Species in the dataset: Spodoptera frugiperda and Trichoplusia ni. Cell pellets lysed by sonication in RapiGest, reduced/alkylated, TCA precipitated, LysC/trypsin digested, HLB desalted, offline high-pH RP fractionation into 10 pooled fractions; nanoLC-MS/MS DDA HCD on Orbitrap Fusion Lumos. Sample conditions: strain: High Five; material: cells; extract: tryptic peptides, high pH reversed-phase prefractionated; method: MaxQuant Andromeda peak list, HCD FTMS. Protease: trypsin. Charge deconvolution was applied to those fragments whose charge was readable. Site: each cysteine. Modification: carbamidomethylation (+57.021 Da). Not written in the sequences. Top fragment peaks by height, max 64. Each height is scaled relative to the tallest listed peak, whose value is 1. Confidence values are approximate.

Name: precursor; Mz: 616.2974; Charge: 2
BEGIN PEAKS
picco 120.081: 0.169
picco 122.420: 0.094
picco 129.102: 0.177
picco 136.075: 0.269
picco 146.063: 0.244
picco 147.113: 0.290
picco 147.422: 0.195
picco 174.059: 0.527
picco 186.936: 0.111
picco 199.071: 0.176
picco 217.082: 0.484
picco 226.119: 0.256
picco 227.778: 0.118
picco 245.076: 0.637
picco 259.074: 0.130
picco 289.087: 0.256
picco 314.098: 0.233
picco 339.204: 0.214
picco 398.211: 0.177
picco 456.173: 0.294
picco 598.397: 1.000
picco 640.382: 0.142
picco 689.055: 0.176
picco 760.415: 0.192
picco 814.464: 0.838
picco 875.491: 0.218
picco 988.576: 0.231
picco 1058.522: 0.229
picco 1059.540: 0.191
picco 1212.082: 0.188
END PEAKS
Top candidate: (+42.01)-MDESEPQLLK, probability 0.99
Calculated mass: 1230.5802 Da
Precursor error: +0.0 ppm
Intensity explained: 63%
Source protein: non-specific serine/threonine protein kinase (LOC113494461, A0A7E5VK74)
Protein's organism: Trichoplusia ni
Order not shown by the fragments: S4-E5, P6-L9
Peak identities:
BEGIN PEAKS
picco 120.081: 0.169 (?)
picco 122.420: 0.094 (?)
picco 129.102: 0.177 (y1-H2O)
picco 136.075: 0.269 (?)
picco 146.063: 0.244 (a1)
picco 147.113: 0.290 (y1)
picco 147.422: 0.195 (?)
picco 174.059: 0.527 (b1)
picco 186.936: 0.111 (?)
picco 199.071: 0.176 (int ES-H2O)
picco 217.082: 0.484 (int ES)
picco 226.119: 0.256 (int PQ)
picco 227.778: 0.118 (?)
picco 245.076: 0.637 (int DE)
picco 259.074: 0.130 (?)
picco 289.087: 0.256 (b2)
picco 314.098: 0.233 (?)
picco 339.204: 0.214 (int PQL)
picco 398.211: 0.177 (?)
picco 456.173: 0.294 (?)
picco 598.397: 1.000 (y5)
picco 640.382: 0.142 (?)
picco 689.055: 0.176 (?)
picco 760.415: 0.192 (?)
picco 814.464: 0.838 (y7)
picco 875.491: 0.218 (?)
picco 988.576: 0.231 (?)
picco 1058.522: 0.229 (y9)
picco 1059.540: 0.191 (?)
picco 1212.082: 0.188 (?)
END PEAKS